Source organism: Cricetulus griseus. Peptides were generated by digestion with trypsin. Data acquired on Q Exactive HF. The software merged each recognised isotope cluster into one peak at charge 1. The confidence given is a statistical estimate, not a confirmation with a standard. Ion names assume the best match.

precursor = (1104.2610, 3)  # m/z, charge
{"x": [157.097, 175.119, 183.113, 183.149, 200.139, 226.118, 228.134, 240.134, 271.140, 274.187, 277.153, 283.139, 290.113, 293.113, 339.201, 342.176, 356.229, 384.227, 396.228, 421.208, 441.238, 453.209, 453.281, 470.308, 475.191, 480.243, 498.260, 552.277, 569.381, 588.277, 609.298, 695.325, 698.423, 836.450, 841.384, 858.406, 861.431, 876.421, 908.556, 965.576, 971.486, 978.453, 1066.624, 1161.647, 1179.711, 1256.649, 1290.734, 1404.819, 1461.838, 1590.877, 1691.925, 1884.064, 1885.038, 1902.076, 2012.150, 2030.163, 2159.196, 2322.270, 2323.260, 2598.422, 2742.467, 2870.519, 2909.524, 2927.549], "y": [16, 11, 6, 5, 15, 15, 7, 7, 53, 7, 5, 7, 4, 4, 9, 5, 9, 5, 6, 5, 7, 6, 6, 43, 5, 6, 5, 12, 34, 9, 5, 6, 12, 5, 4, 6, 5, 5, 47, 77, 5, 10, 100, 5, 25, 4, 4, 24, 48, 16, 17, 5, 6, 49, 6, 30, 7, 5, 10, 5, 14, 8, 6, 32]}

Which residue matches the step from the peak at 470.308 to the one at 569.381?
A gap of 99.073 fits valine (V), residue mass 99.068.

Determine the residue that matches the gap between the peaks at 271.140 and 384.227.
The spacing comes out at 113.087. That corresponds to leucine or isoleucine (L/I), residue mass 113.084.

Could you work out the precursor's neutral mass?
The neutral mass is 3309.761 Da, from (m/z − 1.00728) × 3.

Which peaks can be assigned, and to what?
175.119	y1
274.187	y2
470.308	y4
569.381	y5
698.423	y6
908.556	y8
965.576	y9
1066.624	y10
1179.711	y11
1404.819	y13
1461.838	y14
1590.877	y15
1691.925	y16
1902.076	y18
2030.163	y19
2159.196	y20
2322.270	y21
1161.647	y21++
2598.422	y23
2742.467	y25
2870.519	y27
2927.549	y28
157.097	b2
271.140	b3
384.227	b4
876.421	b10
356.229	y3-NH3
453.281	y4-NH3
1290.734	y12-NH3
1884.064	y18-H2O
1885.038	y18-NH3
2012.150	y19-H2O
2909.524	y28-H2O
552.277	b7-NH3
609.298	b8-NH3
858.406	b10-H2O
971.486	b11-H2O
200.139	int NI-CO
226.118	int PQ
228.134	int NI
277.153	int YI
283.139	int GPQ
293.113	int YE
339.201	int PQI
342.176	int NIGG
421.208	int YEK
2323.260	y21 13C

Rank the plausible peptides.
{"GVNIGGAGSYIYEKPLTEGPQITGPIEVPVVR": 0.99}

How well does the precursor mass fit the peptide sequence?
The m/z should be 1104.2609 in theory, so the error is +0.1 ppm.

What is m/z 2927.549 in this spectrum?
The peak at m/z 2927.549 comes from y28, that is, the last 28 residues (GGAGSYIYEKPLTEGPQITGPIEVPVVR), charge 1+.